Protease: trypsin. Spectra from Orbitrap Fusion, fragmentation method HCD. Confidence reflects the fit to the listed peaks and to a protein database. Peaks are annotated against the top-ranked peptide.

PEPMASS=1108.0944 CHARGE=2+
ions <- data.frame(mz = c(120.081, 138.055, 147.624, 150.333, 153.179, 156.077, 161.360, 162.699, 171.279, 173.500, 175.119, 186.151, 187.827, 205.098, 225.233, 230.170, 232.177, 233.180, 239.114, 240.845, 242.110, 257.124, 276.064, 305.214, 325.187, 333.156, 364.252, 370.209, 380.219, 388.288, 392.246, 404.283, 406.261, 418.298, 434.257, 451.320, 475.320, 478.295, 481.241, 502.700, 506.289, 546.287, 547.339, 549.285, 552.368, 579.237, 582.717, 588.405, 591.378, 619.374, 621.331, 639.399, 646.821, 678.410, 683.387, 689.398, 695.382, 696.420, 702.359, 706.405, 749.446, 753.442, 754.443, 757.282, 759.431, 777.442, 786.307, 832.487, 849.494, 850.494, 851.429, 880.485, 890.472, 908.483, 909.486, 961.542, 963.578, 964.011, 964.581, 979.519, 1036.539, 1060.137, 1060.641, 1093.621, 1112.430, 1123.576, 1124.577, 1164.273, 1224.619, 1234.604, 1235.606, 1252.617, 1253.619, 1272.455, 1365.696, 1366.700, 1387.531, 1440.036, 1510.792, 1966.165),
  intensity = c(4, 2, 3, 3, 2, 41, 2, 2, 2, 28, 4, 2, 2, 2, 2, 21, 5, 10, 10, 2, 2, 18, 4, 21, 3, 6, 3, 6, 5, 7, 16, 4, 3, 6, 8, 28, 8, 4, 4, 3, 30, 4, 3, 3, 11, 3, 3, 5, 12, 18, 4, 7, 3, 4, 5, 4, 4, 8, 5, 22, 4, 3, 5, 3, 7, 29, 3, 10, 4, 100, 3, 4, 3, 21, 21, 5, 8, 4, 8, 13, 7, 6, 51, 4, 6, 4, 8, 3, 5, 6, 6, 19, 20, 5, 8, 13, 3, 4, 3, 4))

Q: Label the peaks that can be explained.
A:
850.494 y6+
506.289 b2+
777.442 b5+
451.320 y1+
706.405 b4+
305.214 whole tag
909.486 b6+ isotope
908.483 b6+
1253.619 b10+ isotope
1252.617 b10+
619.374 b3+
392.246 b1+
1366.700 b11+ isotope
979.519 b7+
591.378 a3+
552.368 y2+
832.487 y6-H2O+
1365.696 b11+
696.420 y4+
963.578 y7+
964.581 y7+ isotope
1036.539 b8+
759.431 b5-H2O+
639.399 y3+
1235.606 b10-H2O+ isotope
1234.604 b10-H2O+
1224.619 a10+
478.295 a2+
880.485 a6+
678.410 y4-H2O+
749.446 a5+
1123.576 b9+
890.472 b6-H2O+
753.442 y5+
364.252 a1+
325.187 internal IPGG

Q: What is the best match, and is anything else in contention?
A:
1. [+304.2071]-SNLSAMAGSEIPGGSTK[+304.2071] (0.99)